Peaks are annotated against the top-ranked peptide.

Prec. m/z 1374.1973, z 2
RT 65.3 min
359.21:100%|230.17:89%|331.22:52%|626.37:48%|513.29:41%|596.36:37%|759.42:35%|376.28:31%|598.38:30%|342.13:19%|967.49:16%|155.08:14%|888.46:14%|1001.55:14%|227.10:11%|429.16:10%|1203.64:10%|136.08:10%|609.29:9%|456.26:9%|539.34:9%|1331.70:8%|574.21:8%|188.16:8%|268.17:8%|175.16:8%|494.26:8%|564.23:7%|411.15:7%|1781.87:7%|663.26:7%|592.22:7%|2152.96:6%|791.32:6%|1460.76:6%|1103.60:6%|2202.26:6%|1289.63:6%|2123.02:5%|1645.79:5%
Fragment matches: 376.28 = y1 +K[TMT6plex] | 539.34 = y2 +Y | 596.36 = y3 +G | 759.42 = y4 +Y | 888.46 = y5 +E | 1001.55 = y6 +L | 1203.64 = y8 +TT | 1331.70 = y9 +Q | 359.21 = b1 +[TMT6plex]-E | 456.26 = b2 +P | 513.29 = b3 +G | 626.37 = b4 +L | 967.49 = b7 +PED | 1645.79 = b13 | 331.22 = a1 | 598.38 = a4 | 155.08 = internal PG | 227.10 = internal PE | 268.17 = internal PGL | 342.13 = internal PED | 429.16 = internal PEDS | 494.26 = internal PGLPE | 592.22 = internal PEDSY | 609.29 = internal PGLPED | 663.26 = internal PEDSYA | 136.08 = Y immonium | 230.17 = whole tag
Putative IDs:
1. [TMT6plex]-EPGLPEDSYAQQTTLEYGYK[TMT6plex]	0.99
Modifications: a TMT 6/10/11-plex tag on the N-terminus and a TMT 6/10/11-plex tag on K20 | Formula: C118[13C]8H189N25[15N]2O41 | Precursor error: +2.1 ppm | Intensity explained: 88% | Backbone bonds with an ion: 14 of 19 | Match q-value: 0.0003 | Protein match: Titin (titin, O97791) | Protein positions: 677-696 | Taxon: Oryctolagus cuniculus | Residues the ladder does not order: P5-D7, S8-Q11

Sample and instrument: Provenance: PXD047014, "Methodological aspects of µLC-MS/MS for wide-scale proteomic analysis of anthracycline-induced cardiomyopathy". Taxon: Oryctolagus cuniculus. Sample details: strain: New Zealand White; material: left ventricular myocardium; tmt channels: daunorubicin-treated and saline control, 3 animals each. The protease here was trypsin. Spectra from Q Exactive, fragmentation method HCD.